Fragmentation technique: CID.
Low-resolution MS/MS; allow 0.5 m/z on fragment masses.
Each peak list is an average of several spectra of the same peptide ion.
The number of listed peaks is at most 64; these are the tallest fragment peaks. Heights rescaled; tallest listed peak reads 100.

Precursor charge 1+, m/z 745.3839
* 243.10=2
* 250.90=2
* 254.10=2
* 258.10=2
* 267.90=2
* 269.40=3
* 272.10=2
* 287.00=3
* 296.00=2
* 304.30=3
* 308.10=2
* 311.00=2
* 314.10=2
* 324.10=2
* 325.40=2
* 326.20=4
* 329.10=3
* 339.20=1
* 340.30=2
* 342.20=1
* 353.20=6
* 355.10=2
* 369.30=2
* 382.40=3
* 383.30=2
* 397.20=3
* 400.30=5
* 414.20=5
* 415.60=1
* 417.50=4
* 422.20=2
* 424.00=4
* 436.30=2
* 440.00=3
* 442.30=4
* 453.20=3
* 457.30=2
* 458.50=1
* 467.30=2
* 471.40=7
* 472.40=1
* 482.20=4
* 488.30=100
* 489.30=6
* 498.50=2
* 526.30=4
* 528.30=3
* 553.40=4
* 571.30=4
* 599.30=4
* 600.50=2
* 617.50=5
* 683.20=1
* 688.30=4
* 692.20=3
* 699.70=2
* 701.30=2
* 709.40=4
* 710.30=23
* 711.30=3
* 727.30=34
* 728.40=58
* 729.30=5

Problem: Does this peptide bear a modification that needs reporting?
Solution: Nope.

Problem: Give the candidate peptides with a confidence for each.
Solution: GAEALER
Certainty: near certain

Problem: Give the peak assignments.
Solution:
m/z 488.30: y4
m/z 489.30: y4 isotope
m/z 727.30: parent-H2O
m/z 728.40: parent-NH3

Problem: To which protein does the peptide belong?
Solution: Hemoglobin subunit alpha (HBA1, P69905), residues 26 to 32.

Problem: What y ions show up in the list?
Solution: y4.